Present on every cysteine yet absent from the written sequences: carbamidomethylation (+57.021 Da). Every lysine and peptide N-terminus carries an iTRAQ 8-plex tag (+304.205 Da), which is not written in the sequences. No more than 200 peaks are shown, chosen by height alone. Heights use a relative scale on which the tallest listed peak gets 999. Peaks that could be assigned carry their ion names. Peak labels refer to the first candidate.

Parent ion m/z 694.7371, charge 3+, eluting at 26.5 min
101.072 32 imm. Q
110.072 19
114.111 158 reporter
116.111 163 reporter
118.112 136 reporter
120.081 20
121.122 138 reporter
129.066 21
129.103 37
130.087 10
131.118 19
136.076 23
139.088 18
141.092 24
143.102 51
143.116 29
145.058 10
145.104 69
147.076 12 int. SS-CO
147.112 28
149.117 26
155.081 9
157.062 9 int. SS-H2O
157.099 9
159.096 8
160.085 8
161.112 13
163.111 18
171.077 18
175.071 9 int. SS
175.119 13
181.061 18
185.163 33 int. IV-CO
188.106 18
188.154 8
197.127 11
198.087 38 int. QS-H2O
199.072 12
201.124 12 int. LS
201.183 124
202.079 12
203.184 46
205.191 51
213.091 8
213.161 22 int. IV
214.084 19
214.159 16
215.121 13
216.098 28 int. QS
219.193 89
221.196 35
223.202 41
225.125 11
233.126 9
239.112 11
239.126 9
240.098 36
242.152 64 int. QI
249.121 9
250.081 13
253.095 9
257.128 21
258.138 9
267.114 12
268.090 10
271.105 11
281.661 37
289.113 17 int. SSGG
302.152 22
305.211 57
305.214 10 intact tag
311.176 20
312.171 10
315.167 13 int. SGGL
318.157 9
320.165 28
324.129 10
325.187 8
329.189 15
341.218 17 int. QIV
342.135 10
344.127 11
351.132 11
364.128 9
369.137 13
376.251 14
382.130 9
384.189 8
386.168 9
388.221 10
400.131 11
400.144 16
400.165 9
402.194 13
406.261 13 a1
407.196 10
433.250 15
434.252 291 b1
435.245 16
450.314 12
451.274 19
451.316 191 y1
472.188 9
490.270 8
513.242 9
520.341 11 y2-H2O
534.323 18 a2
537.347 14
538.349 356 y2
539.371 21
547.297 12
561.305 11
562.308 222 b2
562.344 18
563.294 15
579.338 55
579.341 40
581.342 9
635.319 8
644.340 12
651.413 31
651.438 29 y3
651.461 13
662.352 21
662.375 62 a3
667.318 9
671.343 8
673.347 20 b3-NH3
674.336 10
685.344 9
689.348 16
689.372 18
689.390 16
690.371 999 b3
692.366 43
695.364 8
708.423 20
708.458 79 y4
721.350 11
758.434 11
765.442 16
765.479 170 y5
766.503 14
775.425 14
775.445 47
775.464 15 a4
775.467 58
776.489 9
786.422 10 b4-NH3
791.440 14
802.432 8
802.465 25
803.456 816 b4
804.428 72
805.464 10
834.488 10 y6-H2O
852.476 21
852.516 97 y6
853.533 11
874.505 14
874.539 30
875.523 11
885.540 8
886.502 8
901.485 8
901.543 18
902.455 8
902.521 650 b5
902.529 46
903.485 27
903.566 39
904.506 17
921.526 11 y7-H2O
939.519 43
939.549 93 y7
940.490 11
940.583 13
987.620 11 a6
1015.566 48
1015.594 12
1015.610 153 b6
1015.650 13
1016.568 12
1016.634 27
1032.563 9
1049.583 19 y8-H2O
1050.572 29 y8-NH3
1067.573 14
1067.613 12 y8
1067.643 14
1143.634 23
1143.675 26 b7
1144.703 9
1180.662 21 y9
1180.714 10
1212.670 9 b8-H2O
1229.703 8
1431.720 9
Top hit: EQQIVIQSSGGLSK
Reliability: 99%
Mass error: -2.3 ppm
Matched intensity: 64%
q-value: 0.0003
Species: Felis catus
Precursor neutral mass: 2081.189 Da
Residues whose order the peaks leave open: none

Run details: Species: Felis catus. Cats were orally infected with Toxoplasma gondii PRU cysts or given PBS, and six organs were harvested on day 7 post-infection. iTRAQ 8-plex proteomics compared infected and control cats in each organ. The sample: time: 7 days post-infection. Proteins were proteolysed with trypsin. The experiment used TripleTOF 5600 as its mass spectrometer.